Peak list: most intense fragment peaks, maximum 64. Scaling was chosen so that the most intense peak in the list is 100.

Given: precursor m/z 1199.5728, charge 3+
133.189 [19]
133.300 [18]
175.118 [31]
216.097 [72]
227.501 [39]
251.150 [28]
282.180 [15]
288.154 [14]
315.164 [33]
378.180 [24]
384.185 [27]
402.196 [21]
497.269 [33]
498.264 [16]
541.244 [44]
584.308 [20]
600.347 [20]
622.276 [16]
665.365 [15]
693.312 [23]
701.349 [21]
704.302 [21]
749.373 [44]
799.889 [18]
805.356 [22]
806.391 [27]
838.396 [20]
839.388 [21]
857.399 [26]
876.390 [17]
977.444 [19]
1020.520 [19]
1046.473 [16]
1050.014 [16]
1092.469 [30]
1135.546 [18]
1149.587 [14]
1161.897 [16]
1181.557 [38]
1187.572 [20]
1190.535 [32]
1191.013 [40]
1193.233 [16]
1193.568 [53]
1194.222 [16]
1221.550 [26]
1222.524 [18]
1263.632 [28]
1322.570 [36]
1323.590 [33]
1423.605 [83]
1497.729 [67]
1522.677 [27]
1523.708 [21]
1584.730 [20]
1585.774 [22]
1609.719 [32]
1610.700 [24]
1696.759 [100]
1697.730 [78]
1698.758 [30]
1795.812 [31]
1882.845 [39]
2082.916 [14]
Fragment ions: 175.118 is y1 +R, 622.276 is y6, 693.312 is y7 +A, 806.391 is y8 +L, 1020.520 is y10 +TI, 1149.587 is y11 +E, 1263.632 is y12 +N, 1497.729 is y14 +PH, 749.373 is y14²⁺, 1584.730 is y15 +S, 251.150 is b2 +LH, 838.396 is b7, 799.889 is b13²⁺, 1050.014 is b17²⁺, 216.097 is y4-NH3²⁺, 1193.233 is precursor-H2O³⁺, 1193.568 is precursor-NH3³⁺
Top hit: LHSFESHKDEIFQVQWSPHNETILASSGTDR with an M+1 precursor - 0.75; else LHSFESHKDEIFQVQ(+0.98)WSPHNETILASSGTDR - 0.10
Protein's organism: Bos taurus

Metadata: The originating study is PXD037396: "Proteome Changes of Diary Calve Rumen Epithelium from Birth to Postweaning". Organism of origin: Bos taurus. Experimental condition: strain: Holstein; material: rumen epithelium. The digesting enzyme was trypsin. Fragment spectra were generated by HCD and measured on Q Exactive HF.